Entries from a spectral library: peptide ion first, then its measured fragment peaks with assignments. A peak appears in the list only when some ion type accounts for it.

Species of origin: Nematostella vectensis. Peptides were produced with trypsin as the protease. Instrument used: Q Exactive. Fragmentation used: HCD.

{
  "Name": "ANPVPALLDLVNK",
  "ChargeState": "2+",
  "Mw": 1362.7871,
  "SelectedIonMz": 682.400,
  "mz_array": [129.102, 130.086, 147.113, 169.061, 186.087, 255.145, 261.157, 282.180, 283.140, 311.172, 354.213, 365.180, 382.209, 395.265, 473.306, 491.800, 510.292, 588.333, 623.381, 701.423, 814.503, 885.536, 982.594, 1178.704],
  "intensity_array": [0.345, 0.080, 0.123, 0.096, 0.562, 0.168, 0.074, 0.099, 0.563, 0.067, 0.271, 0.060, 0.170, 0.054, 0.101, 0.430, 0.161, 0.077, 0.089, 0.048, 0.091, 0.047, 1.000, 0.075],
  "label": ["y_1-H2O", "y_1-NH3", "y_1", "b_2-NH3", "b_2", "a_3", "y_2", "internal PAL", "b_3", "internal NPV", "a_4", "b_4-NH3", "b_4", "internal PALL", "y_4", "y_9(2+)", "internal PALLD", "y_5", "internal PALLDL", "y_6", "y_7", "y_8", "y_9", "y_11"]
}
Probability correct: 99%

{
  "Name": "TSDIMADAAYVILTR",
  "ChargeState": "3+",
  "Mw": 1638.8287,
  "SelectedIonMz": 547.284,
  "mz_array": [136.076, 158.093, 159.076, 161.092, 175.119, 185.164, 187.071, 187.144, 189.087, 197.128, 201.123, 207.112, 213.160, 215.138, 229.118, 235.108, 235.144, 258.109, 259.140, 263.139, 276.167, 286.102, 304.114, 318.111, 360.159, 372.223, 389.203, 389.250, 417.198, 485.311, 502.335, 601.267, 601.404, 734.301, 764.465, 787.333, 805.340, 835.510, 858.366, 876.377],
  "intensity_array": [1.000, 0.028, 0.018, 0.067, 0.217, 0.061, 0.027, 0.019, 0.031, 0.032, 0.072, 0.017, 0.031, 0.024, 0.023, 0.018, 0.164, 0.026, 0.061, 0.056, 0.158, 0.057, 0.157, 0.032, 0.018, 0.032, 0.050, 0.408, 0.059, 0.017, 0.815, 0.017, 0.585, 0.095, 0.373, 0.030, 0.068, 0.123, 0.064, 0.090],
  "label": ["immonium Y", "y_1-NH3", "internal AD-CO", "a_2", "y_1", "internal VI-CO", "internal AD", "internal LT-CO", "b_2", "internal LT-H2O", "internal DI-CO", "internal AY-CO", "internal VI", "internal LT", "internal DI", "internal AY", "internal YV-CO", "internal ADA", "y_2-NH3", "internal YV", "y_2", "b_3-H2O", "b_3", "internal MAD", "internal DIM", "y_3-NH3", "a_4", "y_3", "b_4", "y_4-NH3", "y_4", "b_6-H2O", "y_5", "b_7", "y_6", "b_8-H2O", "b_8", "y_7", "b_9-H2O", "b_9"]
}
Probability correct: 99%

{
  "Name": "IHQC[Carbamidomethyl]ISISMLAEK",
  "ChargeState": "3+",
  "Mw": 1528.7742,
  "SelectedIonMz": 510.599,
  "mz_array": [110.072, 129.102, 130.087, 133.043, 147.113, 251.150, 258.145, 276.156, 332.163, 347.192, 370.181, 379.209, 460.278, 539.239, 591.319, 678.349, 721.343, 739.350, 791.426, 878.462],
  "intensity_array": [0.968, 0.980, 0.300, 0.283, 0.617, 0.388, 0.238, 0.217, 0.211, 0.376, 0.269, 0.329, 0.353, 0.525, 0.187, 1.000, 0.423, 0.158, 0.357, 0.285],
  "label": ["immonium H", "y_1-H2O", "y_1-NH3", "immonium C(cam)", "y_1", "b_2", "y_2-H2O", "y_2", "internal ISM", "y_3", "b_6(2+)", "b_3", "y_4", "b_4", "y_5", "y_6", "b_6-H2O", "b_6", "y_7", "y_8"]
}
Probability correct: 99%

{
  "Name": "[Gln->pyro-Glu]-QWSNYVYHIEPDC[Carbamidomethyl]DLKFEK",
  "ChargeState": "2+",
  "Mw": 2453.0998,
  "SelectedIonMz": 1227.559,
  "mz_array": [202.082, 423.223, 481.179, 488.141, 499.194, 551.320, 634.262, 662.256, 664.404, 729.319, 761.324, 765.864, 847.392, 896.921, 939.461, 1033.446, 1061.448, 1089.978, 1151.540, 1154.501, 1174.534, 1218.556, 1219.040, 1262.577, 1280.582, 1303.574, 1393.666, 1515.657, 1530.719, 1693.788, 1790.701, 1903.793, 2031.874],
  "intensity_array": [0.109, 0.411, 0.092, 0.087, 0.248, 0.173, 0.172, 1.000, 0.291, 0.103, 0.305, 0.107, 0.097, 0.090, 0.245, 0.141, 0.423, 0.170, 0.587, 0.168, 0.365, 0.172, 0.217, 0.141, 0.319, 0.540, 0.286, 0.130, 0.324, 0.252, 0.199, 0.139, 0.098],
  "label": ["internal SN", "y_3", "b_4-H2O", "internal PDC[Carbamidomethyl]D", "b_4", "y_4", "a_5", "b_5", "y_5", "internal PDC[Carbamidomethyl]DLK", "b_6", "y_12(2+)", "y_13(2+)", "y_14(2+)", "y_7", "a_8", "b_8", "b_17(2+)", "y_9", "b_18(2+)", "b_9", "parent-H2O(2+)", "parent-NH3(2+)", "y_10-H2O", "y_10", "b_10", "y_11", "b_12", "y_12", "y_13", "b_14", "b_15", "b_16"]
}
Probability correct: 99%

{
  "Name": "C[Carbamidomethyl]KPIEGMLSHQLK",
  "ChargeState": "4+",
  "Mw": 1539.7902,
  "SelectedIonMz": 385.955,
  "mz_array": [110.072, 129.102, 130.087, 133.043, 147.113, 260.198, 272.104, 289.132, 306.676, 353.156, 363.219, 369.157, 370.245, 371.230, 388.256, 457.250, 466.240, 482.244, 512.765, 525.315, 612.346, 725.429],
  "intensity_array": [0.416, 1.000, 0.482, 0.141, 0.587, 0.131, 0.206, 0.173, 0.109, 0.179, 0.301, 0.120, 0.127, 0.111, 0.128, 0.243, 0.200, 0.141, 0.220, 0.207, 0.524, 0.266],
  "label": ["immonium H", "y_1-H2O", "y_1-NH3", "a_1", "y_1", "y_2", "b_2-NH3", "b_2", "y_5(2+)", "internal SHQ", "y_6(2+)", "b_3-NH3", "y_3-H2O", "y_3-NH3", "y_3", "y_8(2+)", "internal LSHQ", "b_4-NH3", "y_9-H2O(2+)", "y_4", "y_5", "y_6"]
}
Probability correct: 99%